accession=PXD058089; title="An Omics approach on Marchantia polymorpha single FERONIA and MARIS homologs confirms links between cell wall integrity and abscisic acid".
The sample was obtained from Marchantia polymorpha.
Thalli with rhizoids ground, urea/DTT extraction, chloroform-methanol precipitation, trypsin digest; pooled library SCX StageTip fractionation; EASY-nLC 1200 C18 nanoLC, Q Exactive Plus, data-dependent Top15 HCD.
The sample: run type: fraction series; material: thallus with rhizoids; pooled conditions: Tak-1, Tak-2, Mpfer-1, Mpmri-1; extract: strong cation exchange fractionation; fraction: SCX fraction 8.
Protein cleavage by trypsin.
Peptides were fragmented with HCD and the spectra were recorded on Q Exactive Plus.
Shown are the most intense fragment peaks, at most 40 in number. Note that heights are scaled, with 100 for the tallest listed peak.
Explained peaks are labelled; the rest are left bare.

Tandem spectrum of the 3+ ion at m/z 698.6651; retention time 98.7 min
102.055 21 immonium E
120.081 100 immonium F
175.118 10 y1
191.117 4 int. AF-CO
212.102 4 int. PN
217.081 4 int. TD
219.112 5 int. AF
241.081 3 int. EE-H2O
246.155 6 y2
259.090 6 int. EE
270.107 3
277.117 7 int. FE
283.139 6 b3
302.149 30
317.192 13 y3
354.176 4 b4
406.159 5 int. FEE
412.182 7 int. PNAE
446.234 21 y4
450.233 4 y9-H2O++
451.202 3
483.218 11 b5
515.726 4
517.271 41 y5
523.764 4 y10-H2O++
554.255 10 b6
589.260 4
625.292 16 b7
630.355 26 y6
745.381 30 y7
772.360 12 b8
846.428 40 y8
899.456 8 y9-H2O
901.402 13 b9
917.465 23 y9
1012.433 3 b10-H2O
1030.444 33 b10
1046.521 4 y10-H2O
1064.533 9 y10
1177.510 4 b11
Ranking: {"APNAEAAFEEFATDLAEAAR": "near certain, 99%"}
Modified residues: none | Molecular formula: C91H136N24O33 | Theoretical neutral mass: 2092.9702 Da | Precursor neutral mass: 2092.973 Da